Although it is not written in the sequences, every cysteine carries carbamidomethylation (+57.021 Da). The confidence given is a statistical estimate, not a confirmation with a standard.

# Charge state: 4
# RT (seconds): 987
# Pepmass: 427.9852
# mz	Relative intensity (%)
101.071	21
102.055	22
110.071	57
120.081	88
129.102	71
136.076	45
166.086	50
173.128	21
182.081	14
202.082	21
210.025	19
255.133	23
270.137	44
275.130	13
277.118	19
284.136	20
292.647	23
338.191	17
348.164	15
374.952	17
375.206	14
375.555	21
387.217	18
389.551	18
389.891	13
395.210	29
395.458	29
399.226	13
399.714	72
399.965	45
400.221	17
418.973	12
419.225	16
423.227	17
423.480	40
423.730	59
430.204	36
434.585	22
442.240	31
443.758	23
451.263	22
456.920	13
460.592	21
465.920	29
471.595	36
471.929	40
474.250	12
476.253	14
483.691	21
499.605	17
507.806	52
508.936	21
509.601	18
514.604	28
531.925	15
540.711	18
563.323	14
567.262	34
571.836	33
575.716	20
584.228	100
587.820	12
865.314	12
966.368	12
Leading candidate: SARDHQKLEREARI, good
PTMs: none
Formula: C70H121N27O23
Error: -0.7 ppm
Bonds covered: 5 of 13
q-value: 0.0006
Peptide ends: one end was not made by the enzyme
Assignments: 101.071 (immonium Q) | 102.055 (immonium E) | 110.071 (immonium H) | 275.130 (b5-H2O++) | 284.136 (b5++) | 348.164 (b6++) | 387.217 (y6++) | 423.480 (p-H2O++++) | 423.730 (p-NH3++++) | 430.204 (b4) | 443.758 (y7++) | 507.806 (y8++) | 563.323 (y9-NH3++) | 567.262 (b5) | 571.836 (y9++)

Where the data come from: The biological source of the sample is Homo sapiens. Sample details: material: prefrontal cortex, sarkosyl-insoluble filament extract; clinical group: FTLD-TDP type C; extract: sarkosyl-insoluble, chymotrypsin digest; fraction: 2. The peptides result from digestion with chymotrypsin. Run on Q Exactive Plus, fragmented with HCD.